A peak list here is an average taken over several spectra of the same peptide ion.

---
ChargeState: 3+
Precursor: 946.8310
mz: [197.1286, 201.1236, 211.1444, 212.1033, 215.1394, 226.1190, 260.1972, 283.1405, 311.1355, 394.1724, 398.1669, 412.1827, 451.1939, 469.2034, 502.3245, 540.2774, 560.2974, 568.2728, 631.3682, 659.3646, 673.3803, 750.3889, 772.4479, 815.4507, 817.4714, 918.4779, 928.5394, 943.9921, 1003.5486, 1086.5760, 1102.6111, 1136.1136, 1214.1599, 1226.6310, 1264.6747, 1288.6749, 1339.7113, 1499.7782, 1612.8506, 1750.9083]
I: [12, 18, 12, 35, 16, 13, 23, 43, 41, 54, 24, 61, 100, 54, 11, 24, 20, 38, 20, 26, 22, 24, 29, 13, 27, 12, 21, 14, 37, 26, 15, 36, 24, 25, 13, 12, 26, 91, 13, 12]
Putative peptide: Q[-17.0265]AGATGVVTALHHIPNGEVWSVEEILK (confidence 99%)
Elemental formula: C128H200N34O39 | Protein: Mannonate dehydratase (uxuA, P24215)
Annotation: int VT at 201.1236; int IP at 211.1444; a3 at 212.1033; y2 at 260.1972; a4 at 283.1405; b4 at 311.1355; b5-H2O at 394.1724; int PNGE at 398.1669; b5 at 412.1827; b6-H2O at 451.1939; b6 at 469.2034; y4 at 502.3245; a7 at 540.2774; b7 at 568.2728; y5 at 631.3682; y13++ at 750.3889; y7 at 817.4714; b19++ at 918.4779; y16++ at 943.9921; y8 at 1003.5486; y19++ at 1086.5760; y9 at 1102.6111; y20++ at 1136.1136; y22++ at 1214.1599; b13 at 1226.6310; y23++ at 1264.6747; y11 at 1288.6749; b14 at 1339.7113; y13 at 1499.7782; y14 at 1612.8506

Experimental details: This sample is of Escherichia coli origin. Which fragmentation method? HCD.